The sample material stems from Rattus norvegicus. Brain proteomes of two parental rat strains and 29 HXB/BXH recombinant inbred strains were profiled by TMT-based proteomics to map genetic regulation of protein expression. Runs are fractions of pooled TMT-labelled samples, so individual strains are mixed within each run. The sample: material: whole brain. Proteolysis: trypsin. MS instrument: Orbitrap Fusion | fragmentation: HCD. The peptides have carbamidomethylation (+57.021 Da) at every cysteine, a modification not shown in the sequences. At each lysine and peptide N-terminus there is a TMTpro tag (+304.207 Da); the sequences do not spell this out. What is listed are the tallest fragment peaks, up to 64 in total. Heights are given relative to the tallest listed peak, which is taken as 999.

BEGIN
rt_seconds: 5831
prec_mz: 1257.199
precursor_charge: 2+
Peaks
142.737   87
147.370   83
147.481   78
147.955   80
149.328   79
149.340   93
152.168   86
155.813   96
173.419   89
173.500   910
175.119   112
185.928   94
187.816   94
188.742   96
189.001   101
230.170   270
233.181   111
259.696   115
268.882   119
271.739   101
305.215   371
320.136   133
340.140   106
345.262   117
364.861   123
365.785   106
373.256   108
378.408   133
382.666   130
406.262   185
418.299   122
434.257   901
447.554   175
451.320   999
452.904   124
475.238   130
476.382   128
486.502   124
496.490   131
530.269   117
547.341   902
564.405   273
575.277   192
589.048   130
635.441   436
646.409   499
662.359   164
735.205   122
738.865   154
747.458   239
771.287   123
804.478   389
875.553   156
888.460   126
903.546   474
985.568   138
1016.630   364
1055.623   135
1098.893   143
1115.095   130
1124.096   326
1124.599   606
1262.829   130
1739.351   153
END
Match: ELVTGVLWNLSSCDALK 99%
Modifications: only the fixed ones
Calculated mass: 2512.3856 Da
Backbone bonds with an ion: 10 of 16
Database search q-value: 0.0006
Order not fixed by the main ion series: W8-D14
Fragment assignments:
305.22 intact tag
406.26 a1
434.26 b1
451.32 y1
547.34 b2
564.41 y2
635.44 y3
646.41 b3
747.46 b4
804.48 b5
875.55 a6
903.55 b6
1016.63 b7